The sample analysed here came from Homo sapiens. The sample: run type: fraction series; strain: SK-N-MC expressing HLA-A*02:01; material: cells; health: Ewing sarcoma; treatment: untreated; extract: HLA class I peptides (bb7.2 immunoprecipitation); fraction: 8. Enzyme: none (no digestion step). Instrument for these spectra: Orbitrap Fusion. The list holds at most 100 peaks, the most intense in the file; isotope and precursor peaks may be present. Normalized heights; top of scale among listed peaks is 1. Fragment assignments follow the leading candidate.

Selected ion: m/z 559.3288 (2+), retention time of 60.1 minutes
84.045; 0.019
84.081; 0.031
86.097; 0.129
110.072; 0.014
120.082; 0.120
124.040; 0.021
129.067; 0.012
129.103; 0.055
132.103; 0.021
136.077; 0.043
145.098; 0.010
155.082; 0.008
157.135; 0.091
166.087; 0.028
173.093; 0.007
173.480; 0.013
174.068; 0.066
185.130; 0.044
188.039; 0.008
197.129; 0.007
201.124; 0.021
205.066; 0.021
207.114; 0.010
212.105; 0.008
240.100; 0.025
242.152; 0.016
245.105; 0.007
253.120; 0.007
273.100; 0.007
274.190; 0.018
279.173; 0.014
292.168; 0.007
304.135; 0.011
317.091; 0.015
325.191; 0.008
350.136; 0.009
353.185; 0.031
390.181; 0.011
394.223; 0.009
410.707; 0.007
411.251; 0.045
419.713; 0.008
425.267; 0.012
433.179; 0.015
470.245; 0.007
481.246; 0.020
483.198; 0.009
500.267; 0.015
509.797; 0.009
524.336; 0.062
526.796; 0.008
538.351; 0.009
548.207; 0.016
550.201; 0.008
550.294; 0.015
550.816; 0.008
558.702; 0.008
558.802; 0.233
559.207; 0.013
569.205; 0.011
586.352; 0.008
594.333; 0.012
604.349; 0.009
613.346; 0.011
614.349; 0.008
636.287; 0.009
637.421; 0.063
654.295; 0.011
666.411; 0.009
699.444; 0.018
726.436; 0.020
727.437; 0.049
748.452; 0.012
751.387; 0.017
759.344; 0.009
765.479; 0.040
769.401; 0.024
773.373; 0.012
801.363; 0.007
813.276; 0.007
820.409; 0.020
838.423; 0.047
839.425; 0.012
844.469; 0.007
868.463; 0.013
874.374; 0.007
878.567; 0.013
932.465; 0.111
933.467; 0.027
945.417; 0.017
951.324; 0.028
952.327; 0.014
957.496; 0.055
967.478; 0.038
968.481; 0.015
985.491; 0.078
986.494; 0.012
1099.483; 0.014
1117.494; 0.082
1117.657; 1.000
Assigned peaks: 84.045 [a1+] | 86.097 [Imm-L/I] | 110.072 [Imm-H] | 212.105 [a2+] | 240.100 [b2+] | 274.190 [y2+] | 325.191 [a3+] | 353.185 [b3+] | 394.223 [y3-NH3+] | 411.251 [y3+] | 481.246 [b4+] | 524.336 [y4+] | 550.816 [precursor-NH3++] | 594.333 [b5+] | 637.421 [y5+] | 748.452 [y6-NH3+] | 765.479 [y6+] | 844.469 [b7+] | 878.567 [y7+] | 1117.657 [precursor+]
Possible peptides:
* [Gln->pyro-Glu]-QQLQIIHRV (firm)
Mods: cyclisation to pyroglutamate on the N-terminus
Molecular formula: C50H84N16O13
Precursor error: +2.4 ppm
Share of listed intensity explained: 44%
Bonds covered: 6 of 8
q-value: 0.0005
Protein match: U7 snRNA-associated Sm-like protein LSm10 (LSM10, Q969L4)
Residues: 96-104
Species: Homo sapiens
Neutral mass: 1116.643 Da
Order not fixed by the main ion series: Q1-Q2, R8-V9
Another precursor seems to contribute: ALYKQM[Oxidation]SFL/2 at m/z 558.79, with 132.103 [y1+] | 185.130 [b2+] | 279.173 [y2+] | 604.349 [b5+] | 751.387 [b6+] | 769.401 [y6+] | 838.423 [b7+] | 932.465 [y7+] | 985.491 [b8+]